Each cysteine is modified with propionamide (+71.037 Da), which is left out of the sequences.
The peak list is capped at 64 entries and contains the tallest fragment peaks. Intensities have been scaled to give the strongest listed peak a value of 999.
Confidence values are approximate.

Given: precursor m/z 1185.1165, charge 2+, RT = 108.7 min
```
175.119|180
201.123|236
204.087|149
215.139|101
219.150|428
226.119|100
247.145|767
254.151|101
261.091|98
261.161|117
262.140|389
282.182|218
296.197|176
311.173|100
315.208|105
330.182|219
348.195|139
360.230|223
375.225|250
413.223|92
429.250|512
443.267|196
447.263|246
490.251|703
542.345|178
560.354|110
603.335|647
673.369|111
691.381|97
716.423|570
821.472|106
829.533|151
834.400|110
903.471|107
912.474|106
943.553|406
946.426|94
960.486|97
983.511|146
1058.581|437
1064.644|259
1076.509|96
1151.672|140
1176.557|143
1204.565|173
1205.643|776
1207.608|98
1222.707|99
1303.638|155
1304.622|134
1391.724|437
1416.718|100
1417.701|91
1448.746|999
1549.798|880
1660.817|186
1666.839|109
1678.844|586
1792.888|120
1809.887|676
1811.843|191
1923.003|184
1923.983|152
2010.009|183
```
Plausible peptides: {"VFLSLMETGWFDNLLLDIDK": "99%"}
Modifications: none
Molecular formula: C111H169N23O32S
Error: +6.7 ppm
Share of listed intensity explained: 71%
Backbone bonds with an ion: 16 of 19
Species: Homo sapiens
Labelled peaks: 201.12 = internal LS, 219.15 = a2, 247.15 = b2, 261.09 = internal ME, 261.16 = internal FL, 262.14 = y2, 330.18 = internal FLS-18, 348.20 = internal FLS, 360.23 = b3, 375.23 = y3, 429.25 = b4-18, 447.26 = b4, 490.25 = y4, 560.35 = b5, 603.34 = y5, 673.37 = b6-18, 691.38 = b6, 716.42 = y6, 903.47 = b8-18, 943.55 = y8, 960.49 = b9-18, 1058.58 = y9, 1205.64 = y10, 1391.72 = y11, 1448.75 = y12, 1549.80 = y13, 1660.82 = y14-18, 1678.84 = y14, 1809.89 = y15, 2010.01 = y17

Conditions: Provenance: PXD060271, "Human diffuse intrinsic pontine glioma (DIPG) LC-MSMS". The sample under study is from Homo sapiens. Enzymatic digestion was performed using trypsin. Spectra were acquired by HCD fragmentation; the instrument was Q Exactive HF.